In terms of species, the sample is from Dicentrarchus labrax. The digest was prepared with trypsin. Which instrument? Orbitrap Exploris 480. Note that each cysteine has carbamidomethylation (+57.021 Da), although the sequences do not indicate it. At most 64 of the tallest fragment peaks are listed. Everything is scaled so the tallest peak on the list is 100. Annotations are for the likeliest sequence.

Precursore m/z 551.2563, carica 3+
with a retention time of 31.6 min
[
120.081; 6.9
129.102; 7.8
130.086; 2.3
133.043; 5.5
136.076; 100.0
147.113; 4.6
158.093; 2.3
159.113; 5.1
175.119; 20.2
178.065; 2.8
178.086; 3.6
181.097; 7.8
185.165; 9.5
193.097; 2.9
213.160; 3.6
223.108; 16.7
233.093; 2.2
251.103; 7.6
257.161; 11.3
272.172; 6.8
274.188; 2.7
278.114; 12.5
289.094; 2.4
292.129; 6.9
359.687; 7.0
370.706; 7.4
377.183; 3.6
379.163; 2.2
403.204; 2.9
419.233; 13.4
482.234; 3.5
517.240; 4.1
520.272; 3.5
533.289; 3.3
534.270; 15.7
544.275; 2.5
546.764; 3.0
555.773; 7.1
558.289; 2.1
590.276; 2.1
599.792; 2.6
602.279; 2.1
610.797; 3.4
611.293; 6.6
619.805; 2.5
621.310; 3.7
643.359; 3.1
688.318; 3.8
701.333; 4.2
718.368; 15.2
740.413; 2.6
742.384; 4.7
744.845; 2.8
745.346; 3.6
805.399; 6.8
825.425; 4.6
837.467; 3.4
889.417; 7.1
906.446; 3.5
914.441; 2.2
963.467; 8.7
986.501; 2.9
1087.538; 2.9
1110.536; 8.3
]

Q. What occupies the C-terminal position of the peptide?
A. K = lysine.

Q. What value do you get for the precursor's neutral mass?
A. 1650.747 Da = 3 × (m/z − 1.00728).

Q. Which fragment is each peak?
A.
y1 147.113
y4 520.272
y5 621.310
y6 718.368
y6²⁺ 359.687
y7 805.399
y7²⁺ 403.204
y8 906.446
y9 963.467
y9²⁺ 482.234
y10 1110.536
y10²⁺ 555.773
y11²⁺ 619.805
y12²⁺ 701.333
y13²⁺ 744.845
b2 251.103
y1-H2O 129.102
y1-NH3 130.086
y8-NH3 889.417
y10-H2O²⁺ 546.764
y11-H2O²⁺ 610.797
y11-NH3²⁺ 611.293
b2-H2O 233.093
a2 223.108
internal-YQ 292.129
internal-SYQ 379.163
Imm-F 120.081
Imm-C(cam) 133.043
Imm-Y 136.076
y13²⁺ 13C 745.346

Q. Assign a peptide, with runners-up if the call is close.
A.
1. YSYQFGTSPTCGRK, 99%